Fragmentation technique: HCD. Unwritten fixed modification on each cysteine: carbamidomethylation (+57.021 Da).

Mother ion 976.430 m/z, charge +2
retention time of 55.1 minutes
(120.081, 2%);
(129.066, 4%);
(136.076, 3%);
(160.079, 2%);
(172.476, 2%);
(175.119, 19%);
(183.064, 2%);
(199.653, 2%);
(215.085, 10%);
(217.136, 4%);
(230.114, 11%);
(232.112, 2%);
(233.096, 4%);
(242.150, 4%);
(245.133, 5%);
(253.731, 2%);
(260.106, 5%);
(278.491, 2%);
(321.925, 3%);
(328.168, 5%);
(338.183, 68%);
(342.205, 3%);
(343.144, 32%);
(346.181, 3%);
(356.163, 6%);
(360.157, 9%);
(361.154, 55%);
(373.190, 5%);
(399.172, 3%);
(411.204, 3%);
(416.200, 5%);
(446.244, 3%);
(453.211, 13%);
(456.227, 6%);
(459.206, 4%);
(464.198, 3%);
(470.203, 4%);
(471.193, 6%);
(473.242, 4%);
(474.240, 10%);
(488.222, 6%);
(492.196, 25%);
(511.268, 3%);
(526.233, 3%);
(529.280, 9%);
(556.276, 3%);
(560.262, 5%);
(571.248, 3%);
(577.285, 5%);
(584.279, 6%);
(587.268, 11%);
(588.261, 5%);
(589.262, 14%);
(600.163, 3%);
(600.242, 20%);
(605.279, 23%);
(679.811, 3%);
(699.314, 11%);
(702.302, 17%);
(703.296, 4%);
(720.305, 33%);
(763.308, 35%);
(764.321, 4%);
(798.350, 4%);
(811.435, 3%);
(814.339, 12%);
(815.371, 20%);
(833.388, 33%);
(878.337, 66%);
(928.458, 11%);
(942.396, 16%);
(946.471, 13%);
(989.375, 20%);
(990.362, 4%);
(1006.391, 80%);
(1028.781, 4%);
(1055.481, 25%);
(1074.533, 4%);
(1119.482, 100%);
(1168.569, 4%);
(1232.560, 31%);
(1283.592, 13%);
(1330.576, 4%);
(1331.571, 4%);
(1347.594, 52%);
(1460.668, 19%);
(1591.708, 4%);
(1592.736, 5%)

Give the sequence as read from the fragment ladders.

A neutral mass of 1950.845 Da follows from the precursor at m/z 976.430 with charge 2+.

Beginning at water plus a proton (19.018), read the y ions from the C-terminus:
y1 175.119: +156.101 = R
y2 338.183: +163.064 = Y
y3 453.211: +115.028 = D
y4 600.242: +147.031 = M(+15.99)
y5 763.308: +163.066 = Y
y6 878.337: +115.029 = D
y7 1006.391: +128.054 = Q
y8 1119.482: +113.091 = L/I
y9 1232.560: +113.078 = L/I
y10 1347.594: +115.034 = D
y11 1460.668: +113.074 = L/I
y12 1591.708: +131.040 = M
Last y -> MH+ (whole peptide): 360.14 = a gap (residues unknown)

b-ion ladder, read starting at the N-terminus, from a single proton (1.007):
b2 233.096: +232.089 = perhaps M + T (order unknown)
b3 361.154: +128.058 = Q
b4 492.196: +131.042 = M
b5 605.279: +113.083 = L/I
b6 720.305: +115.026 = D
b7 833.388: +113.083 = L/I
b8 946.471: +113.083 = L/I
b9 1074.533: +128.062 = Q

Result: <gap 232.089>QMLDLLQDYM(+15.99)DYR, incomplete where a mass is shown. Read L as L or I.

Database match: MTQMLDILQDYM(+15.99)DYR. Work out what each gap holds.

- MT: calculated 232.088, observed 232.089
Calculated mass 1950.853 Da; observed 1950.845 Da.

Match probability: 0.90
Labelled peaks: 136.076: Imm-Y | 175.119: y1 | 215.085: b2-H2O | 217.136: internal-ML-CO | 230.114: internal-TQ | 232.112: internal-QM-CO | 233.096: b2 | 242.150: internal-LQ | 245.133: internal-ML | 260.106: internal-QM | 338.183: y2 | 342.205: internal-LDI | 343.144: b3-H2O | 360.157: internal-MLD | 361.154: b3 | 373.190: internal-QML | 453.211: y3 | 464.198: a4 | 473.242: internal-MLDI | 474.240: internal-TQML | 492.196: b4 | 577.285: a5 | 587.268: b5-H2O | 600.242: y4 | 605.279: b5 | 699.314: y5-CH4SO | 702.302: b6-H2O | 720.305: b6 | 763.308: y5 | 814.339: y6-CH4SO | 815.371: b7-H2O | 833.388: b7 | 878.337: y6 | 928.458: b8-H2O | 942.396: y7-CH4SO | 946.471: b8 | 989.375: y7-NH3 | 1006.391: y7 | 1055.481: y8-CH4SO | 1074.533: b9 | 1119.482: y8 | 1168.569: y9-CH4SO | 1232.560: y9 | 1283.592: y10-CH4SO | 1330.576: y10-NH3 | 1331.571: y10-NH3 iso1 | 1347.594: y10 | 1460.668: y11 | 1591.708: y12